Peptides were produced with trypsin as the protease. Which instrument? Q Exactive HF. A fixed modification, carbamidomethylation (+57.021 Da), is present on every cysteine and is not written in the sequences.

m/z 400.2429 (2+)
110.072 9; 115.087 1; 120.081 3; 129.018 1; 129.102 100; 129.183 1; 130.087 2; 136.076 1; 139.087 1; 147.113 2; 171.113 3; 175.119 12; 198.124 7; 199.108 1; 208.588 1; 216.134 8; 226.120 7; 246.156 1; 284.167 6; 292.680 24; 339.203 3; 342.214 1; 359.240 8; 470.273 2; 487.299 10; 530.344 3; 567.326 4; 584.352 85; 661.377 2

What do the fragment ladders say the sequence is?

The precursor ion at m/z 400.2429 carries charge 2+, so its neutral mass is 798.471 Da.

y ladder from the C-terminus, baseline water + proton = 19.018:
y1 175.119: +156.101 = R
y2 246.156: +71.037 = A
y3 359.240: +113.084 = L/I
y4 487.299: +128.059 = Q
y5 584.352: +97.053 = P
From: last y ion; to: whole peptide (MH+); difference: 215.13 = a gap consistent with K + S

That gives [gap 215.13]PQLAR; these steps do not settle the rest. Mass does not tell L from I, so L stands for either.

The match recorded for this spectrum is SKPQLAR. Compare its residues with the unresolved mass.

SK weighs 215.127, for the gap of 215.13.
Total: 798.471 Da calculated, 798.471 Da from the precursor.

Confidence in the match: 0.99
Fragment annotation: 175.119: y1 | 198.124: b2-H2O | 199.108: b2-NH3 | 216.134: b2 | 226.120: int. PQ | 246.156: y2 | 284.167: y5-NH3++ | 292.680: y5++ | 339.203: int. PQL | 342.214: y3-NH3 | 359.240: y3 | 470.273: y4-NH3 | 487.299: y4 | 567.326: y5-NH3 | 584.352: y5